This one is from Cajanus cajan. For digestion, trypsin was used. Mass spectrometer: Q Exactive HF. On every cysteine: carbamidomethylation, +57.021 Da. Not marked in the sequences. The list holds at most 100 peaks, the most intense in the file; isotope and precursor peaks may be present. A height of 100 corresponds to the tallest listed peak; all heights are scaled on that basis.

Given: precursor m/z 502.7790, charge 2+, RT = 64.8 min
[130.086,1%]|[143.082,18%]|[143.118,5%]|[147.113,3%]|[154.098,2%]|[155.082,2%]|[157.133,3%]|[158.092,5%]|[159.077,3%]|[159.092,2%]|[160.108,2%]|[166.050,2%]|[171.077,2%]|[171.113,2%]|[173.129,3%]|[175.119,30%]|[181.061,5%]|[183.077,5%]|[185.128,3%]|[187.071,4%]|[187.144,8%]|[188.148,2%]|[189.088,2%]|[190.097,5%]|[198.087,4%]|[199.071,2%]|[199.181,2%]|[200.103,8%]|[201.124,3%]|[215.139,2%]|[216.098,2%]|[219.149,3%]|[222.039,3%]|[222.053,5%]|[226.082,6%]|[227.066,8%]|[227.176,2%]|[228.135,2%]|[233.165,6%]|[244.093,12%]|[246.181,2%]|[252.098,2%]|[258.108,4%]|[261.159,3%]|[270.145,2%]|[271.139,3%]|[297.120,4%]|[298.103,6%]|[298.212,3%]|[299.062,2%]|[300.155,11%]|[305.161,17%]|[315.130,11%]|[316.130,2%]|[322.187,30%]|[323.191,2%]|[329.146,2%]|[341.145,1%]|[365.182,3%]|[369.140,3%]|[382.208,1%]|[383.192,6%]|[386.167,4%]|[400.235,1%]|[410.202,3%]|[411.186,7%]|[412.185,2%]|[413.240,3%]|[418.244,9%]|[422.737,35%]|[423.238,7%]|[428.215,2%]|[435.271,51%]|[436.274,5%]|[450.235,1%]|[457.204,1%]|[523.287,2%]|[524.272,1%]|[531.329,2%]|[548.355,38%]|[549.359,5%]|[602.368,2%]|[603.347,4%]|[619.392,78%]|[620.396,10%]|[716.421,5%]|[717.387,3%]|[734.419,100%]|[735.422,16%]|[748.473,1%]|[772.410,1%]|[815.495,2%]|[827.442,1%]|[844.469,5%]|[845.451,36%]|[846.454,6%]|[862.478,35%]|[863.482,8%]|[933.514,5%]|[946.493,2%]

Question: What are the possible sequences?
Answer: AAQDALLFR
Confidence: 0.99

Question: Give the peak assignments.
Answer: 143.08 -> b2, 157.13 -> int. AL-CO, 158.09 -> y1-NH3, 159.08 -> int. DA-CO, 175.12 -> y1, 185.13 -> int. AL, 187.07 -> int. DA, 199.18 -> int. LL-CO, 200.10 -> int. AQ, 216.10 -> int. QD-CO, 227.18 -> int. LL, 233.17 -> int. LF-CO, 244.09 -> int. QD, 261.16 -> int. LF, 271.14 -> b3, 298.21 -> int. ALL, 300.16 -> int. DAL, 305.16 -> y2-NH3, 315.13 -> int. AQD, 316.13 -> int. AQD 13C, 322.19 -> y2, 323.19 -> y2 13C, 369.14 -> b4-NH3, 386.17 -> b4, 413.24 -> int. DALL, 418.24 -> y3-NH3, 422.74 -> y7-H2O++, 423.24 -> y7-H2O++ 13C, 428.22 -> int. QDAL, 435.27 -> y3, 436.27 -> y3 13C, 457.20 -> b5, 531.33 -> y4-NH3, 548.36 -> y4, 549.36 -> y4 13C, 602.37 -> y5-NH3, 619.39 -> y5, 620.40 -> y5 13C, 717.39 -> y6-NH3, 734.42 -> y6, 735.42 -> y6 13C, 844.47 -> y7-H2O, 845.45 -> y7-NH3, 846.45 -> y7-NH3 13C, 862.48 -> y7, 863.48 -> y7 13C, 933.51 -> y8

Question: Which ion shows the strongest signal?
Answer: Identity of m/z 734.419: y6 - the last 6 residues (DALLFR), charge 1+.

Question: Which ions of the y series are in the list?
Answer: y1, y2, y3, y4, y5, y6, y7 and y8.

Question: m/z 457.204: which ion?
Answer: m/z 457.204 corresponds to b5, i.e. the first 5 residues (AAQDA), charge 1+.